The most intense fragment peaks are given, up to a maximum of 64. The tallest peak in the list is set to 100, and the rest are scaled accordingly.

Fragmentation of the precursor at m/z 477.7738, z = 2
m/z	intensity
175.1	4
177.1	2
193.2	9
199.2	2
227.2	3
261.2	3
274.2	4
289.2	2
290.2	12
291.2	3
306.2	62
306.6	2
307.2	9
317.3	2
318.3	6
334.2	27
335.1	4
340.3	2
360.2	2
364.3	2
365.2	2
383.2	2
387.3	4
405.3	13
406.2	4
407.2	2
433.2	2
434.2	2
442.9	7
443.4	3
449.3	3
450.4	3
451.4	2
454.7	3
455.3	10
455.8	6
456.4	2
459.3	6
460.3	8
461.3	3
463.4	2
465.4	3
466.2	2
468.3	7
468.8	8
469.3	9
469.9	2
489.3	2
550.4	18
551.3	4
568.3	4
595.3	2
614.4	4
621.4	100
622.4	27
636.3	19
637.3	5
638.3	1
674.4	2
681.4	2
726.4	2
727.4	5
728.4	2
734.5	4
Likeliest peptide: [Carbamidomethyl]-YIAYLVR (probable)
Mods: carbamidomethylation on the N-terminus | Theoretical neutral mass: 953.5335 Da | Error: -0.4 ppm | Intensity explained: 58% | Bond coverage: 6 of 6 | Protein: Collagen alpha-3(VI) chain (COL6A3, P12111) | Residues: 2641-2647 | Residues the ladder does not order: none
Peaks accounted for:
175.1	y1
193.2	a1
274.2	y2
306.2	a2
334.2	b2
405.3	b3
406.2	b3 M+1
550.4	y4
551.3	y4 M+1
568.3	b4
621.4	y5
622.4	y5 M+1
681.4	b5
734.5	y6

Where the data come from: Sample organism: Homo sapiens. Sample details: strain: primary aortic vascular smooth muscle cells; material: decellularized extracellular matrix; genotype: control; cell state: replicatively senescent (late passage). Proteins were proteolysed with trypsin. Data acquired on Orbitrap Fusion Lumos. Fragment m/z values are accurate only to about 0.5.